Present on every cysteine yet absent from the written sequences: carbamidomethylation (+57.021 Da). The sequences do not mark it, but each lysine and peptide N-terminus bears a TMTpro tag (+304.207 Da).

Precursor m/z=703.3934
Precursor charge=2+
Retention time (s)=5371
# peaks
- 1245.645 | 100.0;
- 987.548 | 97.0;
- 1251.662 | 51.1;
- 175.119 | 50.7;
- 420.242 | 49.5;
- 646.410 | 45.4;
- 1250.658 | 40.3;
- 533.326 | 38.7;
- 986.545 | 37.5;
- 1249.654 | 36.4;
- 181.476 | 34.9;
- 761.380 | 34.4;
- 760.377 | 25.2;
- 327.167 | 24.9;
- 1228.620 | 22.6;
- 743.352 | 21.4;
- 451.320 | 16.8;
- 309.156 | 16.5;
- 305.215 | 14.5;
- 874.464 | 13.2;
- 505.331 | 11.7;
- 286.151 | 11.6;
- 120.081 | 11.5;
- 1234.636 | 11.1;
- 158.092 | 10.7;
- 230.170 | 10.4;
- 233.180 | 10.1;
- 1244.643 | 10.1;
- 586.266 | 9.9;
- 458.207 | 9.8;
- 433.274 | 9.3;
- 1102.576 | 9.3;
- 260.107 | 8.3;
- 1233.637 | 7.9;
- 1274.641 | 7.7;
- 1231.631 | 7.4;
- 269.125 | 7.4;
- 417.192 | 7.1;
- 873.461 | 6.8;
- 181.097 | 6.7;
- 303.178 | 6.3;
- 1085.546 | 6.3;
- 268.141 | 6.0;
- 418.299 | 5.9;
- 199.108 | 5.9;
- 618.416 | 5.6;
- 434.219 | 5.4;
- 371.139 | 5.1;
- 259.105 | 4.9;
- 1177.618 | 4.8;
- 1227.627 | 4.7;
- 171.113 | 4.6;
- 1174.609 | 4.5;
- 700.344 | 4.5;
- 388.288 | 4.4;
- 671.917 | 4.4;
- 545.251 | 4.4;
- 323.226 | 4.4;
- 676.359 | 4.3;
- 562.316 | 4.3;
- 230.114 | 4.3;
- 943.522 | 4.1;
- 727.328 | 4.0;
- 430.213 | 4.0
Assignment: DIIPTQMQR
Confidence: 99%
Molecular formula: C54[13C]7H105N15[15N]2O18S | Theoretical neutral mass: 1404.7720 Da | Error: +0.2 ppm | Matched intensity: 39% | Bonds covered: 6 of 8 | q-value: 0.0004 | Precursor neutral mass: 1404.772 Da | Residues the ladder does not order: P4-Q6
Fragment assignments:
175.12 y1 +R
303.18 y2 +Q
434.22 y3 +M
760.38 y6 +PTQ
873.46 y7 +I
986.55 y8 +I
420.24 b1 +D
533.33 b2 +I
646.41 b3 +I
158.09 y1-NH3
286.15 y2-NH3
417.19 y3-NH3
545.25 y4-NH3
743.35 y6-NH3
505.33 a2
618.42 a3
309.16 int. PTQ-H2O
327.17 int. PTQ
458.21 int. PTQM
586.27 int. PTQMQ
305.22 cleaved tag

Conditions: The study's record names Homo sapiens and Mus musculus. Experimental condition: run type: fraction series; material: hippocampus; tmt channels: wild type and Crbn knockout mice (4 each); fraction: 7. The enzyme used for digestion was trypsin. The spectra come from Orbitrap Eclipse, and fragmentation was by HCD.